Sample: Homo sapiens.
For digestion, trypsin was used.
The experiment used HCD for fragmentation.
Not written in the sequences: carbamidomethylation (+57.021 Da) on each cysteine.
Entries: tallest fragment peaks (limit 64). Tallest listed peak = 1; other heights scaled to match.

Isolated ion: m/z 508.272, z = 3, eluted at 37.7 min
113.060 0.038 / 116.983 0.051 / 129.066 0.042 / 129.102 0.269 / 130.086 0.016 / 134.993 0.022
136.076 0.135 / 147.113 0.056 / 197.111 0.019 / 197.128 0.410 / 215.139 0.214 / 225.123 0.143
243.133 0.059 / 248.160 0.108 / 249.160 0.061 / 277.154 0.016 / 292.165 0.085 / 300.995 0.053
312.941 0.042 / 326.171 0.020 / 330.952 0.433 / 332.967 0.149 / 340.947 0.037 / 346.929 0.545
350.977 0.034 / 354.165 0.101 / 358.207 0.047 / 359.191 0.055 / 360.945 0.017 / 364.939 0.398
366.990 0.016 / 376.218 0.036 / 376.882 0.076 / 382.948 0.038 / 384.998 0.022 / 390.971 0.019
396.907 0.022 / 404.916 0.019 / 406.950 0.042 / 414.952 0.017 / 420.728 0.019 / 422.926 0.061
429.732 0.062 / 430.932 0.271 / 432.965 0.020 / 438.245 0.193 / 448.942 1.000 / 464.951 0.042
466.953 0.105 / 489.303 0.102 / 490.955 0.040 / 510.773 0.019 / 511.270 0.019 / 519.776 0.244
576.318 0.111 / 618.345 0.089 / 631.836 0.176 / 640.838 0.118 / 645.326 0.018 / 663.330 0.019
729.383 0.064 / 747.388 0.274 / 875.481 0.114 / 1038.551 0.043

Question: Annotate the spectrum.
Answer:
ion	m/z
y1 +K	147.113
y2 +T	248.160
y3 +Q	376.218
y4 +L	489.303
y5 +E	618.345
y6 +E	747.388
y7 +K	875.481
y7^2+	438.245
y8 +Y	1038.551
y8^2+	519.776
y9^2+ +L	576.318
y10^2+ +E	640.838
b2 +EL	243.133
y1-H2O	129.102
y1-NH3	130.086
y3-H2O	358.207
y3-NH3	359.191
y6-H2O	729.383
y7-NH3^2+	429.732
y8-H2O^2+	510.773
y10-H2O^2+	631.836
b2-H2O	225.123
b3-H2O	354.165
a2	215.139
Y immonium	136.076
y8-H2O^2+ isotope	511.270

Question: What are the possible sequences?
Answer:
  ELELYKEELQTK (99%)

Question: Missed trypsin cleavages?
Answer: 1 altogether: after K6.

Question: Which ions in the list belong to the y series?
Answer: y1, y2, y3, y4, y5, y6, y7, y8, y9 and y10.

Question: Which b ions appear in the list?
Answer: b2.

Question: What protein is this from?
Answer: GTP-binding protein 10 (GTPBP10, A4D1E9), residues 260 to 271.